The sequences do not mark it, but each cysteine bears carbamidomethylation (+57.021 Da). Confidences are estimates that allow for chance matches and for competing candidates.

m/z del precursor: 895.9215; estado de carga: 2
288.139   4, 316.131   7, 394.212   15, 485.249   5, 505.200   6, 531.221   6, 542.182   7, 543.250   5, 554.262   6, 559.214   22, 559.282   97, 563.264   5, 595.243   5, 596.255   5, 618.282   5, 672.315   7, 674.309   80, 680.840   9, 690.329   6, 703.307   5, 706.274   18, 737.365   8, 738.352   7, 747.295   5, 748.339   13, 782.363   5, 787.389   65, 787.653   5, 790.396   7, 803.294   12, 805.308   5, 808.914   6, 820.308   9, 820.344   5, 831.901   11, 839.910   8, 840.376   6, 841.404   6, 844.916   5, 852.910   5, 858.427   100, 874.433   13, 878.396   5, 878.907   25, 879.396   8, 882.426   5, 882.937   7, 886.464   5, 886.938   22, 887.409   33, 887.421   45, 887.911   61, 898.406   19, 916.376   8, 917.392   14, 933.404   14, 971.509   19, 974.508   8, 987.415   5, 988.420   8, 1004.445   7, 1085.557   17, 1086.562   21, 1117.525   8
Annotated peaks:
* 288.139 = a2+
* 316.131 = b2+
* 505.200 = int DQFN
* 531.221 = a4+
* 542.182 = b4-NH3+
* 559.214 = b4+
* 559.282 = y5+
* 674.309 = y6+
* 680.840 = y12++
* 706.274 = b5+
* 738.352 = y13++
* 787.389 = y7+
* 803.294 = b6-NH3+
* 820.308 = b6+
* 841.404 = y8-NH3+
* 858.427 = y8+
* 887.409 = prec-NH3++
* 887.911 = prec-NH3++ M+1
* 916.376 = b7-NH3+
* 933.404 = b7+
* 971.509 = y9+
* 987.415 = b8-NH3+
* 1004.445 = b8+
* 1085.557 = y10+
* 1086.562 = y10+ M+1
* 1117.525 = b9+
Assignment: WEDQFNLALDPDTAR (confidence 99%)
PTMs: none
Formula: C79H115N21O27
Calculated mass: 1789.8271 Da
Precursor mass error: +0.7 ppm
Intensity explained: 65%
Bond coverage: 9 of 14
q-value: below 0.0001
Stretches of unproven order: W1-E2, P11-R15

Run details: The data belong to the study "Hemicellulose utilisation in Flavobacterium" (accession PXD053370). Species of origin: Flavobacterium sp. F52. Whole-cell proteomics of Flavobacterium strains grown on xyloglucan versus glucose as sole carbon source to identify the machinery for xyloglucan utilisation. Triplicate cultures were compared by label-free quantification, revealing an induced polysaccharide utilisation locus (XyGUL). Sample details: strain: DSM2064 (UW101); material: whole cells; medium: minimal A medium with glucose. Cleaved with trypsin. The experiment used Orbitrap Fusion as its mass spectrometer.